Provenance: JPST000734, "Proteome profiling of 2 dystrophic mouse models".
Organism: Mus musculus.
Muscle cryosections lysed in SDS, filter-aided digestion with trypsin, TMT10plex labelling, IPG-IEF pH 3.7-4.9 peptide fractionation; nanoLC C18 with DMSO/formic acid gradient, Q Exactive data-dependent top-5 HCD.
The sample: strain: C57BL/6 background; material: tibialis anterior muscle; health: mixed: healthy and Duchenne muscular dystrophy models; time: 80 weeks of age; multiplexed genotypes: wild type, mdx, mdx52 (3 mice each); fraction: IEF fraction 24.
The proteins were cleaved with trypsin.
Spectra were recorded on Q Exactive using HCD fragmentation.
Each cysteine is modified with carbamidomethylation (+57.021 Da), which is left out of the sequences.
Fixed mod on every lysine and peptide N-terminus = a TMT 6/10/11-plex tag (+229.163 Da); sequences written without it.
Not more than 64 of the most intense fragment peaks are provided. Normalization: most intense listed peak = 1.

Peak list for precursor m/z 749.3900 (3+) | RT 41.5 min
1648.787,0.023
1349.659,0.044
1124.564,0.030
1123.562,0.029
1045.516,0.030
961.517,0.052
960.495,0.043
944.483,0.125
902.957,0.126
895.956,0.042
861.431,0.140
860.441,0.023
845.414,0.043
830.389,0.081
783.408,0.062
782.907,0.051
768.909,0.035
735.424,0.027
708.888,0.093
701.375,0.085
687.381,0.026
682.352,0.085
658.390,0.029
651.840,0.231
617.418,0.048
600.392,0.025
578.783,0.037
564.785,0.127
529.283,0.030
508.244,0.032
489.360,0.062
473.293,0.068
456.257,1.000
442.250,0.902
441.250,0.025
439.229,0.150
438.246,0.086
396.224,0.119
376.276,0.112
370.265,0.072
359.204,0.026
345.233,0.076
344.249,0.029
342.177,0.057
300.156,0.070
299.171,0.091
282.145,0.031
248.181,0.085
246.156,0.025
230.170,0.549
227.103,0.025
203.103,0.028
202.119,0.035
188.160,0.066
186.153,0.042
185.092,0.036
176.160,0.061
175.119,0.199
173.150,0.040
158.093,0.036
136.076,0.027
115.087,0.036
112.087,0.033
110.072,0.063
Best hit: PDSWDKDVYPEPPSR - 0.99
Mods: only the fixed ones
Mass error: +2.7 ppm
Intensity explained: 70%
Protein match: NADH dehydrogenase [ubiquinone] 1 beta subcomplex subunit 10 (Ndufb10, Q9DCS9)
Location: 2-16
Organism: Mus musculus
Observed mass: 2245.148 Da
Peak labels:
imm(R-NH3) 112.087
imm(Y) 136.076
y1-NH3 158.093
y1 175.119
int PS 185.092
int PE 227.103
intact tag 230.170
int PPS 282.145
y3-NH3 342.177
y3 359.204
y4-H2O 438.246
y4-NH3 439.229
b2 442.250
y4 456.257
int DK 473.293
int PEPPS 508.244
b3 529.283
b7++ 651.840
y6 682.352
b8++ 701.375
y10++ 708.888
int KDVY 735.424
b9++ 782.907
b9++ isotope 783.408
b5 830.389
y7 845.414
b11++ 895.956
y13++ 902.957
y8 944.483